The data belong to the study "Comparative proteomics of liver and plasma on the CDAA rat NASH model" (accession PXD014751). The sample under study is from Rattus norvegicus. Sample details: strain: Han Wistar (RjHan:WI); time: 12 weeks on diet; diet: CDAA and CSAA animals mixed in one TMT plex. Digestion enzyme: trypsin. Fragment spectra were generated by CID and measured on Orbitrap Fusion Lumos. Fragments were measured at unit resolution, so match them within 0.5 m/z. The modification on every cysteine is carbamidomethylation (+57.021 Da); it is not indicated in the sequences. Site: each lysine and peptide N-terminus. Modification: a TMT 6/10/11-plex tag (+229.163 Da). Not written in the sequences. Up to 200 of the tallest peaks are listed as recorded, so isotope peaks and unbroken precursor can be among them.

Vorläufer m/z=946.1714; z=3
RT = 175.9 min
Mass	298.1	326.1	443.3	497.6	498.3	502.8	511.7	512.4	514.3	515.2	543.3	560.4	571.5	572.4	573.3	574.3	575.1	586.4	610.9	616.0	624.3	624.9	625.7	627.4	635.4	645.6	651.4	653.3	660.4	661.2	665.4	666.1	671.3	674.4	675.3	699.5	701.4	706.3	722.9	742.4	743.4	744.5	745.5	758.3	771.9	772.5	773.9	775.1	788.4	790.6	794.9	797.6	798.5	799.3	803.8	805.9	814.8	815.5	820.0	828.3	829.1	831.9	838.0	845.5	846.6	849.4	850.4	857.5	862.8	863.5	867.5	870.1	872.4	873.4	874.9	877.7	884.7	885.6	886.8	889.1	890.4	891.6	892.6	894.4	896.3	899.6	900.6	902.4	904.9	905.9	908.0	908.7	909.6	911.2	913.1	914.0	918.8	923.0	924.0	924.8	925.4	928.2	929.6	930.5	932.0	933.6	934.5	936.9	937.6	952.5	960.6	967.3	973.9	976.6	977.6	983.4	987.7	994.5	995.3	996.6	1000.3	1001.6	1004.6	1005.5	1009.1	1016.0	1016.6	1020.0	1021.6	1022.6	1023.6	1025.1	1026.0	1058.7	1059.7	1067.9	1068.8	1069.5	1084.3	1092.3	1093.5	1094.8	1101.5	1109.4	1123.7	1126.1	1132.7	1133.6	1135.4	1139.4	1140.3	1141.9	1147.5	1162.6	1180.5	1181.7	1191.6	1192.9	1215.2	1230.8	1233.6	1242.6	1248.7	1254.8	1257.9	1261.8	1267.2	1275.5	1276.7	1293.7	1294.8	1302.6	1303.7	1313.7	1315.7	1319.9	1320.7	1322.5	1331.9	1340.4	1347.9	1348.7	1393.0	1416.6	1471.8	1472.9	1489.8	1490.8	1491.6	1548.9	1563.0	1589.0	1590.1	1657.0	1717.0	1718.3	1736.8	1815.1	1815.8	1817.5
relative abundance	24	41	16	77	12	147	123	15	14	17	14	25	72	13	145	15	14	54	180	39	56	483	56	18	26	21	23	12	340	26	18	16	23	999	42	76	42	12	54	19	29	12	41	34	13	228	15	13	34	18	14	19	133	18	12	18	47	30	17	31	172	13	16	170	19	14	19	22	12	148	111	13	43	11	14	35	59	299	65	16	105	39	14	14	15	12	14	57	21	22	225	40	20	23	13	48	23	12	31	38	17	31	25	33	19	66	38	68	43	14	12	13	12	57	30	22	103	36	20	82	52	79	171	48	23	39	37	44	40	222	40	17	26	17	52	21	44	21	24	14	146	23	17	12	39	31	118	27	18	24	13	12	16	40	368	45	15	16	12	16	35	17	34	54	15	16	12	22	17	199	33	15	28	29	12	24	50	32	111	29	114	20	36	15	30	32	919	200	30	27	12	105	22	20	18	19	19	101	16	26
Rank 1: VGEALVSHPEVPVISFTGSQPTAER
Certainty: 99%
Close rivals: nothing close
Calculated mass: 2835.4970 Da
Error: -1.6 ppm
Matched intensity: 60%
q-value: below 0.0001
Precursor neutral mass: 2835.492 Da
Order not shown by the fragments: G2-A4, P9-E10, P12-V13, F16-T17, P21-E24
Fragment matches:
y5	573.3
y6	701.4
y7	788.4
y8	845.5
y10	1093.5
y11	1180.5
y12	1293.7
y14	1489.8
y15	1589.0
y17	1815.1
y17(2+)	908.0
y18(2+)	976.6
y21(2+)	1126.1
y24(2+)	1254.8
b4	586.4
b5	699.5
b6	798.5
b7	885.6
b8	1022.6
b8(2+)	511.7
b10	1248.7
b10(2+)	624.9
b11	1347.9
b11(2+)	674.4
b13(2+)	772.5
b14	1657.0
b14(2+)	829.1
b17(2+)	996.6
b19(2+)	1068.8
b20(2+)	1132.7
b24(2+)	1331.9
y11-H2O	1162.6
b7-H2O	867.5
b8-H2O	1004.6
b15-H2O(2+)	863.5
b17-H2O(2+)	987.7
y5+i	574.3
y8+i	846.6
b7+i	886.8
b8-H2O+i	1005.5
b8+i	1023.6
y11+i	1181.7
y12+i	1294.8
b11+i	1348.7
y14+i	1490.8
y15+i	1590.1